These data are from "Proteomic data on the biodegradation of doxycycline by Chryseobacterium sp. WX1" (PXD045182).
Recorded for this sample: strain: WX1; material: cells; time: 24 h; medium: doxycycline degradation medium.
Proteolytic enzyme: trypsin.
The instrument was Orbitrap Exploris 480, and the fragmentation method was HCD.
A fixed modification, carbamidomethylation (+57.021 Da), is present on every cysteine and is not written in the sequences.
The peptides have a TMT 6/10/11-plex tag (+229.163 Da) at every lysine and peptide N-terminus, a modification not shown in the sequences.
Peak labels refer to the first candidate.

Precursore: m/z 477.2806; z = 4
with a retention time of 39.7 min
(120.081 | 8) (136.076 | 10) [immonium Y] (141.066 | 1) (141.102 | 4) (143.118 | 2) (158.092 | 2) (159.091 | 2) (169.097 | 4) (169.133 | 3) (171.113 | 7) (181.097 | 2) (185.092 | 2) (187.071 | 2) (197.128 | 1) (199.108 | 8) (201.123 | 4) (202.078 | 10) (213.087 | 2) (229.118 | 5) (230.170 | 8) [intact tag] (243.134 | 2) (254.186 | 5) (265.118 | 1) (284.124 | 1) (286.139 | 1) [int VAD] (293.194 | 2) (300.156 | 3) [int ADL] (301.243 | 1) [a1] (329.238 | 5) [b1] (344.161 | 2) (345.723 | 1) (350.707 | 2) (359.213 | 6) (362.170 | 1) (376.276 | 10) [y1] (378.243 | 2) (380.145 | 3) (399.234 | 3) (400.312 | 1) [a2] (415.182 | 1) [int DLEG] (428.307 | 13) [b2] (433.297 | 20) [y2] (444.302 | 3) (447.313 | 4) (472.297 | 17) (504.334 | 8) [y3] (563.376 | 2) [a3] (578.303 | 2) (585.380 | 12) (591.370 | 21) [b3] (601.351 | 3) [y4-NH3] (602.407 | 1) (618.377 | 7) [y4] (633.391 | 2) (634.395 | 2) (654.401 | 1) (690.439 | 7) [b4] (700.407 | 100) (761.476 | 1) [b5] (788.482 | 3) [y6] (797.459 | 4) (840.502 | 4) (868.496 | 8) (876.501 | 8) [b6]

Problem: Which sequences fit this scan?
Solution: VVYVADLEGLNAGK - 99%

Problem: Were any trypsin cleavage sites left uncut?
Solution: Missed sites: 0.

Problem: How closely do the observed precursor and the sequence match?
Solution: Error in ppm: -2.3 (calculated m/z 477.2817).